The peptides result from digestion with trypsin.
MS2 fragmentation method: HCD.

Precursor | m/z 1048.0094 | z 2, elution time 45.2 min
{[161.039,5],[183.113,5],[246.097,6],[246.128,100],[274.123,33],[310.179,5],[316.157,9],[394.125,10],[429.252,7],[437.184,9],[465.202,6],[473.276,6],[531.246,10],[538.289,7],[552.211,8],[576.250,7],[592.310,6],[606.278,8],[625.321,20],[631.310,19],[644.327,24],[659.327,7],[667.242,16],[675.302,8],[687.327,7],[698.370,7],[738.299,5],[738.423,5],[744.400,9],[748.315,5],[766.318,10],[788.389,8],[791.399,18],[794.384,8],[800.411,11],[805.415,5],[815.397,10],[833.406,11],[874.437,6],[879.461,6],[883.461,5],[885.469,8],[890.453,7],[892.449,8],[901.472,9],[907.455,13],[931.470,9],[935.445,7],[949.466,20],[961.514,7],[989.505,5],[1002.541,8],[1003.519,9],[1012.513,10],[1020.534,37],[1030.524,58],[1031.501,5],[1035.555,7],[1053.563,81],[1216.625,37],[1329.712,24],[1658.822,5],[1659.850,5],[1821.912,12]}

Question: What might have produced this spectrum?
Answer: C[+57.0215]IYDDVLYPAFLSDIYK
Posterior probability: 0.99

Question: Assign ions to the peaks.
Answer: [(310.18, "y2+"), (538.29, "y4+"), (625.32, "y5+"), (885.47, "y7+"), (1053.56, "y9+"), (1216.63, "y10+"), (1329.71, "y11+"), (1658.82, "y14+"), (1821.91, "y15+"), (274.12, "b2+"), (437.18, "b3+"), (552.21, "b4+"), (667.24, "b5+"), (766.32, "b6+"), (1035.56, "y9-H2O+"), (246.13, "a2+"), (394.13, "YDD internal"), (429.25, "PAFL internal"), (473.28, "VLYP internal"), (631.31, "PAFLSD internal")]

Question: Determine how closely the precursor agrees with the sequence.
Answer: Calc. m/z 1048.0083, error +1.1 ppm.

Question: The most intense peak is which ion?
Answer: Identity of m/z 246.128: a2+ - the first 2 residues (CI), charge 1+, minus CO.

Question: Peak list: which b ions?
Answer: b2, b3, b4, b5 and b6.

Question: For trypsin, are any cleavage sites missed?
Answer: Missed sites: 0.